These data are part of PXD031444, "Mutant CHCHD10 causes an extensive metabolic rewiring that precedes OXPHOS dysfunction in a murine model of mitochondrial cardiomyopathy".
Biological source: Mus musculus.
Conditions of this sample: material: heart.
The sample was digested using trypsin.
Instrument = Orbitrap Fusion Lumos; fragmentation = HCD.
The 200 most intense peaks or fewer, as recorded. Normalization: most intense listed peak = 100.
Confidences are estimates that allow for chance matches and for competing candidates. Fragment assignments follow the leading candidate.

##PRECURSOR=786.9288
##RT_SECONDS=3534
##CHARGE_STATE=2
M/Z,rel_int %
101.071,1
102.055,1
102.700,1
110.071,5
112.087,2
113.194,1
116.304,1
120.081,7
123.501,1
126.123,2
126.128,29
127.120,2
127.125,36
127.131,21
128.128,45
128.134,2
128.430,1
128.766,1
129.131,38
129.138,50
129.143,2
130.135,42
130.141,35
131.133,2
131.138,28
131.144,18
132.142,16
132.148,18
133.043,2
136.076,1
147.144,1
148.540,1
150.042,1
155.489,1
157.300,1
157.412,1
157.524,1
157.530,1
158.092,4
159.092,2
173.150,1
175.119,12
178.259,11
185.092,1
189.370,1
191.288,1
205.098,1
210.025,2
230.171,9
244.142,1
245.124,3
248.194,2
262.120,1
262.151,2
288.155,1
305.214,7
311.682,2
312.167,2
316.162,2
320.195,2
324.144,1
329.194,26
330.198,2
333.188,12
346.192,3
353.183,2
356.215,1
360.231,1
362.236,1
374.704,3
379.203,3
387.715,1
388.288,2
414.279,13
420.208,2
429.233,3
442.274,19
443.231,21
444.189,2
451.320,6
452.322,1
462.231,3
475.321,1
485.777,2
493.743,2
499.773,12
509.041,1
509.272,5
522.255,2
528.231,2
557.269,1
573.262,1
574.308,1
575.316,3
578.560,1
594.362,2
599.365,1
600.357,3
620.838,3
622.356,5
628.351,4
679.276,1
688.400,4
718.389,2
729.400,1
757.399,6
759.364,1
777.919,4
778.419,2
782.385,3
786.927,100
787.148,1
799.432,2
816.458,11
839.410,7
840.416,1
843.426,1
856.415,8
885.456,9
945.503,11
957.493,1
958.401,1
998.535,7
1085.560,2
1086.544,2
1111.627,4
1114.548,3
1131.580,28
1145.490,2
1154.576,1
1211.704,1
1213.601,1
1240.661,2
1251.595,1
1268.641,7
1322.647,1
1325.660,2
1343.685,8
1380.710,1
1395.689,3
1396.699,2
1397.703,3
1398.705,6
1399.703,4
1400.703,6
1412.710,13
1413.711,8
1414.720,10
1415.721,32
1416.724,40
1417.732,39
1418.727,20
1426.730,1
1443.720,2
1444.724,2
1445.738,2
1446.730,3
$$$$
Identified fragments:
| m/z | ion |
|---|---|
| 175.119 | y1 |
| 262.151 | y2 |
| 333.188 | y3 |
| 462.231 | y4 |
| 575.316 | y5 |
| 688.400 | y6 |
| 816.458 | y7 |
| 945.503 | y8 |
| 1131.580 | y9 |
| 442.274 | b1 |
| 628.351 | b2 |
| 757.399 | b3 |
| 885.456 | b4 |
| 998.535 | b5 |
| 499.773 | b5 2+ |
| 1111.627 | b6 |
| 1240.661 | b7 |
| 620.838 | b7 2+ |
| 158.092 | y1-NH3 |
| 244.142 | y2-H2O |
| 245.124 | y2-NH3 |
| 316.162 | y3-NH3 |
| 799.432 | y7-NH3 |
| 1114.548 | y9-NH3 |
| 414.279 | a1 |
| 600.357 | a2 |
| 729.400 | a3 |
| 777.919 | precursor-H2O 2+ |
| 786.927 | precursor 2+ |
| 444.189 | int WEQ |
| 557.269 | int WEQL |
| 101.071 | Imm-Q |
| 102.055 | Imm-E |
| 110.071 | Imm-H |
| 112.087 | Imm-R-NH3 |
| 159.092 | Imm-W |
| 305.214 | cleaved tag |
| 126.123 | tag reporter |
| 126.128 | tag reporter |
| 127.120 | tag reporter |
| 127.125 | tag reporter |
| 127.131 | tag reporter |
| 128.128 | tag reporter |
| 128.134 | tag reporter |
| 129.131 | tag reporter |
| 129.138 | tag reporter |
| 129.143 | tag reporter |
| 130.135 | tag reporter |
| 130.141 | tag reporter |
| 131.133 | tag reporter |
| 131.138 | tag reporter |
| 131.144 | tag reporter |
| 132.142 | tag reporter |
| 132.148 | tag reporter |
| 778.419 | precursor-H2O 2+ M+1 |
Shortlist:
#1 (tmtpro)-HWEQLLEASR	99%
Molecular formula: C64[13C]7H110N18[15N]2O20
Calculated mass: 1571.8381 Da
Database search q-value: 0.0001
Source protein: Spectrin alpha chain, erythrocytic 1 (Spta1, P08032)
Location: 2012-2021
Species: Mus musculus
Precursor neutral mass: 1571.843 Da
Order not shown by the fragments: none